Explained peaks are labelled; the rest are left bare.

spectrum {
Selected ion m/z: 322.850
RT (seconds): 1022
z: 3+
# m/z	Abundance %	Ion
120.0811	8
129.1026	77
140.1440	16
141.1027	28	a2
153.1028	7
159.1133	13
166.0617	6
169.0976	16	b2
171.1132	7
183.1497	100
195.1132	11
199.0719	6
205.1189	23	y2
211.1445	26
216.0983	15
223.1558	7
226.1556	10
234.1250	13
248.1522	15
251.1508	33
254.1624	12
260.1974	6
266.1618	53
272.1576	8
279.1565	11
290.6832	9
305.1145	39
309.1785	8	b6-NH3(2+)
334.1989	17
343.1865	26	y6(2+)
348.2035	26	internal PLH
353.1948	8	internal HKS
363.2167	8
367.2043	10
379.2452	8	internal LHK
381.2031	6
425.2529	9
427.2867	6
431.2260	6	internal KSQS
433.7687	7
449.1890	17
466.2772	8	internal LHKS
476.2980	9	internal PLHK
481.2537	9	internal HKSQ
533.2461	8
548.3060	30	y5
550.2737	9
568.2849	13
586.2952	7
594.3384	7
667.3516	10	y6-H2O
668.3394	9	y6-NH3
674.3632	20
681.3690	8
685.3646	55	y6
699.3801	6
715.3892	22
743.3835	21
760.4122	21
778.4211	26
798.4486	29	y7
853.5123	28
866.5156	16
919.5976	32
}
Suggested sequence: APLHKSQSV
Confidence: 0.98
Close rivals: none
PTMs: none; Explained intensity: 27%; Cleavages seen: 4 of 8; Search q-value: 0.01; From protein: Tensin-1 (TNS1, Q9HBL0); Position in protein: 851-859; Protein's organism: Homo sapiens; Residues the ladder does not order: A1-P2, K5-Q7, S8-V9

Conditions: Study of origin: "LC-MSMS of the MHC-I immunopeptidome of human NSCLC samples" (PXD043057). Sample species: Homo sapiens. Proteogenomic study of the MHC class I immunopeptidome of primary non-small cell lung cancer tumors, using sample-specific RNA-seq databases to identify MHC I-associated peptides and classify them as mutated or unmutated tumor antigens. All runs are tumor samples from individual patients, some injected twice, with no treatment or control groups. Sample conditions: material: lung tumor tissue; clinical group: non-small cell lung carcinoma; extract: MHC class I immunoprecipitation (W6/32), eluted peptides. Peptides analyzed as is, no protease digest. Source instrument: orbitrap.